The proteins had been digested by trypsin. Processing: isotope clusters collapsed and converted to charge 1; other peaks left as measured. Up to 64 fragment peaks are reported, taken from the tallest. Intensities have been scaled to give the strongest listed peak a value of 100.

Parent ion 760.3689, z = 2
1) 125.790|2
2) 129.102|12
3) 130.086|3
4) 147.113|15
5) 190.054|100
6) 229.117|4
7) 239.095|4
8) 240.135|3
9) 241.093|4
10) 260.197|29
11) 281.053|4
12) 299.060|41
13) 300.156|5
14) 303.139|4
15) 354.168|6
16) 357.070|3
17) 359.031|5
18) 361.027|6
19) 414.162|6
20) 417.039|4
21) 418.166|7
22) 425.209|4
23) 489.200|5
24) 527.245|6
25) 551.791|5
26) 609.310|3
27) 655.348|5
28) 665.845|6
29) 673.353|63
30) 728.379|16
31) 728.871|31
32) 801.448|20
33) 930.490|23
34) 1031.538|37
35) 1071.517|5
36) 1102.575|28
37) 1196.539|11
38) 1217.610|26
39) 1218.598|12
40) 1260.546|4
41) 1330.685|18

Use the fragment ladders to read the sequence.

Given a precursor m/z of 760.3689 and a charge of 2+, the neutral mass equals 1518.723 Da.

y series (read from the C-terminus; start 19.018, water plus a proton):
y1 147.113: +128.095 = K
y2 260.197: +113.084 = L/I
y? 673.353: +413.156 = residues not identified by this step
y? 801.448: +128.095 = K
y? 930.490: +129.042 = E
y? 1031.538: +101.048 = T
y? 1102.575: +71.037 = A
y? 1217.610: +115.035 = D
y? 1330.685: +113.075 = L/I
From the last y ion up to MH+: 189.05 = M(+15.99) with the terminal +42.01

b-ion ladder, read starting at the N-terminus, from a single proton (1.007):
b1 190.054: +189.047 = M(+15.99) with the terminal +42.01
b2 303.139: +113.085 = L/I
b3 418.166: +115.027 = D
b4 489.200: +71.034 = A
b? 1260.546: +771.346 = residues not identified by this step
Delta (MH+ - H2O - last b): 241.17 = a gap consistent with K + L/I

Together the steps give (+42.01)-M(+15.99)LDATEK{413.156}LK, with each open stretch written as its mass. L = Leu or Ile.

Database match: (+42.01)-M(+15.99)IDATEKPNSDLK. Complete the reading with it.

- PNSD: calculated 413.155, observed 413.156
Peptide mass: 1518.724 Da (calculated).

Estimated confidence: 0.99
Ion assignments: 129.102 y(1)-H2O; 130.086 y(1)-NH3; 147.113 y(1); 190.054 b(1); 229.117 internal-ID; 260.197 y(2); 300.156 internal-IDA; 303.139 b(2); 354.168 b(3)-CH4SO; 414.162 internal-PNSD; 418.166 b(3); 489.200 b(4); 527.245 internal-PNSDL; 551.791 y(10)²⁺; 609.310 y(11)²⁺; 655.348 y(6)-H2O; 665.845 y(12)²⁺; 673.353 y(6); 801.448 y(7); 930.490 y(8); 1031.538 y(9); 1102.575 y(10); 1196.539 b(11)-CH4SO; 1217.610 y(11); 1260.546 b(11); 1330.685 y(12)